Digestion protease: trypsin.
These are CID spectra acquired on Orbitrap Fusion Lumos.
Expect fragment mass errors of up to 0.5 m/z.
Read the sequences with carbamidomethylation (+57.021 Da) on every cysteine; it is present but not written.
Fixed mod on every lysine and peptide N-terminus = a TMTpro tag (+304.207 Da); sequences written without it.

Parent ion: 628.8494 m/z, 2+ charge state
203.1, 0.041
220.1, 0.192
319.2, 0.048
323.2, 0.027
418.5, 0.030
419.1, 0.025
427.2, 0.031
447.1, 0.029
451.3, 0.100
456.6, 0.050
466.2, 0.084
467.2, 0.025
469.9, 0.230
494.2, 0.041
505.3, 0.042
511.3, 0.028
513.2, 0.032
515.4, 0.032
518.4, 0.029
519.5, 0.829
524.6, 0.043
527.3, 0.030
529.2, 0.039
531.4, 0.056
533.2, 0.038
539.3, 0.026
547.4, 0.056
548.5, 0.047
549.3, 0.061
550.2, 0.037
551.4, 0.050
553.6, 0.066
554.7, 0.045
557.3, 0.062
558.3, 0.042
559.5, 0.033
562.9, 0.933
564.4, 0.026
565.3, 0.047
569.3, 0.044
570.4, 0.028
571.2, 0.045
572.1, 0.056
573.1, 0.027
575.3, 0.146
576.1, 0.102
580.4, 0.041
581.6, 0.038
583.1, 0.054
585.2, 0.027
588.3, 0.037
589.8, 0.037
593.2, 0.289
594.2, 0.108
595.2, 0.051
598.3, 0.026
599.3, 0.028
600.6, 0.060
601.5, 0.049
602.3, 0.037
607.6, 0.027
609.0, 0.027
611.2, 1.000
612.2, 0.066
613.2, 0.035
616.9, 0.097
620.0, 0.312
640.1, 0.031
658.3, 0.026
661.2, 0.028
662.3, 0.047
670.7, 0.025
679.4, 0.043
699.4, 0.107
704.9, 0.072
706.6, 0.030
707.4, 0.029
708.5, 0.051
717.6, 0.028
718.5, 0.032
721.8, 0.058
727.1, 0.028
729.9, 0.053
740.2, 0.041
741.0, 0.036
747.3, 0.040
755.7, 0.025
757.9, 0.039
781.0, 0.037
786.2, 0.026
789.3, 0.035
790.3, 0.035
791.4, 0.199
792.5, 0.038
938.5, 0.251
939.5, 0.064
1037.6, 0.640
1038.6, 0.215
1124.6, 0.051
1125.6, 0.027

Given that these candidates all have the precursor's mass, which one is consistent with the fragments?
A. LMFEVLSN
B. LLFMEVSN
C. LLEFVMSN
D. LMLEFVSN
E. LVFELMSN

Pick D, LMLEFVSN. Matched b and y ions: 6 for A, 7 for B, 5 for C, 12 for D and 6 for E.

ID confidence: 99%
Peak labels: 220.1 [y2]; 319.2 [y3]; 466.2 [y4]; 549.3 [b2]; 662.3 [b3]; 791.4 [b4]; 938.5 [b5]; 1037.6 [b6]; 1124.6 [b7]; 531.4 [b2-H2O]; 620.0 [p-H2O^2]; 467.2 [y4 iso1]; 792.5 [b4 iso1]; 939.5 [b5 iso1]; 1038.6 [b6 iso1]; 1125.6 [b7 iso1]